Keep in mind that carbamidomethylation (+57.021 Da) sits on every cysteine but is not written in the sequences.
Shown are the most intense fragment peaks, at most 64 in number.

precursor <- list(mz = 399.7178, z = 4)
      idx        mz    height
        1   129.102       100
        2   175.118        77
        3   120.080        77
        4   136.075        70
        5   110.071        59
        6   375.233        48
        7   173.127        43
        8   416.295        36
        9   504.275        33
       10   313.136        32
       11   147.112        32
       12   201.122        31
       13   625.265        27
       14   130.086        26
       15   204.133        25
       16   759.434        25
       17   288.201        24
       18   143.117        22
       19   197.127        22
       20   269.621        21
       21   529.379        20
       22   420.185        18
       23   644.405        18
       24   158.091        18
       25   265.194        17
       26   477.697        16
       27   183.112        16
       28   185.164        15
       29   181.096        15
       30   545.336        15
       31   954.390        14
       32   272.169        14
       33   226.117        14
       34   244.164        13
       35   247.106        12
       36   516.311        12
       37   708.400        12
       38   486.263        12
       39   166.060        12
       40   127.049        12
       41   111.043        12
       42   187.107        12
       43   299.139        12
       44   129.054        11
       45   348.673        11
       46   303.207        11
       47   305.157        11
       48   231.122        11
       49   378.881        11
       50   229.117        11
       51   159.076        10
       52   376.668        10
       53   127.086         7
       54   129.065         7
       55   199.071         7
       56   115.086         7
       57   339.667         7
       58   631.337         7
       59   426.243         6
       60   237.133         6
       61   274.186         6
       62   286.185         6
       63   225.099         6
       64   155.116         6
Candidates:
1. ISHRDEVDDLLRK: secure, 99%
Formula: C67H114N22O23
Calculated mass: 1594.8427 Da
Explained intensity: 33%
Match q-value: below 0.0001
Species: Phaeodactylum tricornutum
Fragment matches: 129.102: y1-H2O | 110.071: Imm-H | 173.127: a2 | 416.295: y3 | 147.112: y1 | 201.122: b2 | 130.086: y1-NH3 | 759.434: y6 | 529.379: y4 | 644.405: y5 | 265.194: y4^2 | 183.112: b2-H2O | 305.157: b5^2 | 286.185: y2-NH3

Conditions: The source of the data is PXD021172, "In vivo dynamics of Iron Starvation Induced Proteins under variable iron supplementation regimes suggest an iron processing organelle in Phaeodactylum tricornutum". Sample source (organism): Phaeodactylum tricornutum. Experimental condition: material: cells. The proteins had been digested by trypsin. Measured on Q Exactive Plus.